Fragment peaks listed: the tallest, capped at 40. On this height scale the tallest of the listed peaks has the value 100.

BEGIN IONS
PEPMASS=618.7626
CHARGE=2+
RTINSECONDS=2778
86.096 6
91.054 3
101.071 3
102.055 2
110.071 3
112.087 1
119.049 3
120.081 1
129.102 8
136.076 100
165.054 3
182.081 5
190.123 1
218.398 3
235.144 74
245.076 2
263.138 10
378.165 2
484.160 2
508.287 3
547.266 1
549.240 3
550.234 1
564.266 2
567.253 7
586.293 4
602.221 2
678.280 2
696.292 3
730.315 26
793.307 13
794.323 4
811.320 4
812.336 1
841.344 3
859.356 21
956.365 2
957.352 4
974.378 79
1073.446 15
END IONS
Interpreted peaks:
182.081	y1
567.253	y4
730.315	y5
859.356	y6
974.378	y7
1073.446	y8
263.138	b2
378.165	b3
549.240	y4-18
841.344	y6-18
956.365	y7-18
957.352	y7-17
235.144	a2
245.076	int. DE
102.055	immonium E
112.087	immonium R-17
136.076	immonium Y
Sequence: YVDEYRNDY
Confidence: firm
Other candidates: none close
Formula: C55H73N13O20 | Calculated monoisotopic mass: 1235.5095 Da | Precursor mass error: +0.9 ppm | Share of listed intensity explained: 82% | Protein: Dual specificity protein kinase CLK4 (CLK4, Q9HAZ1) | Position in protein: 72-80 | Protein's organism: Homo sapiens | Order taken from the database: R6-D8

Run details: Sample from Homo sapiens. Prep note: protease digestion skipped. The data come from orbitrap.